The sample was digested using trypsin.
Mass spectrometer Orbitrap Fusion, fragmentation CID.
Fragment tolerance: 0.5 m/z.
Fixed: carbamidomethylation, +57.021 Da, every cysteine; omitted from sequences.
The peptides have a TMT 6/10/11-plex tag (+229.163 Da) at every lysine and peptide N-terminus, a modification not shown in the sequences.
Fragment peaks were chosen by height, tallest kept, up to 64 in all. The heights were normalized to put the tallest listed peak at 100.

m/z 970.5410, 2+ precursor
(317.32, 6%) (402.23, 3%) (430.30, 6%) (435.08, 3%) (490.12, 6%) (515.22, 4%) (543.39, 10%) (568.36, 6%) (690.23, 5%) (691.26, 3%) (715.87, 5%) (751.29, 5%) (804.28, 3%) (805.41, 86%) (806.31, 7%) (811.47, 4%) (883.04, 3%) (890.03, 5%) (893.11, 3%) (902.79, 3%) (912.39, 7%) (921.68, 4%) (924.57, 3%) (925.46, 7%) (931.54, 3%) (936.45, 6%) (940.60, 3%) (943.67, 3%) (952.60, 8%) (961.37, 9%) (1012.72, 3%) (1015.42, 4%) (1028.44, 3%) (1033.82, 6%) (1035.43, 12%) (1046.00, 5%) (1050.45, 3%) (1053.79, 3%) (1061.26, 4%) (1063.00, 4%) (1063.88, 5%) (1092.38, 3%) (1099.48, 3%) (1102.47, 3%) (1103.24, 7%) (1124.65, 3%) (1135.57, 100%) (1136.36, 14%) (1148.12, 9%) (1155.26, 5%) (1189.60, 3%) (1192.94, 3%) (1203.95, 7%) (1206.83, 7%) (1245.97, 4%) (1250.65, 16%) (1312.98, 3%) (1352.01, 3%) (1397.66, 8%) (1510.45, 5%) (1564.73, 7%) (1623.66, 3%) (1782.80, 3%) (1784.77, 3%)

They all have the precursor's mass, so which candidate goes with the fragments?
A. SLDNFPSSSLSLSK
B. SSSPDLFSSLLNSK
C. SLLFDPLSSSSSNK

Option C. Ion matches (b and y): 6 for A, 7 for B and 19 for C.

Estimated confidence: confident, 99%
Assigned peaks: 1135.57 (y9), 805.41 (b5), 1250.65 (y10), 543.39 (b3), 961.37 (p-H2O++), 1397.66 (y11), 806.31 (b5 M+1), 925.46 (y7), 1564.73 (b13), 568.36 (y9++), 490.12 (y2), 430.30 (b2), 317.32 (b1), 751.29 (y5), 1015.42 (b7), 515.22 (a3), 1102.47 (b8), 402.23 (a2), 1189.60 (b9)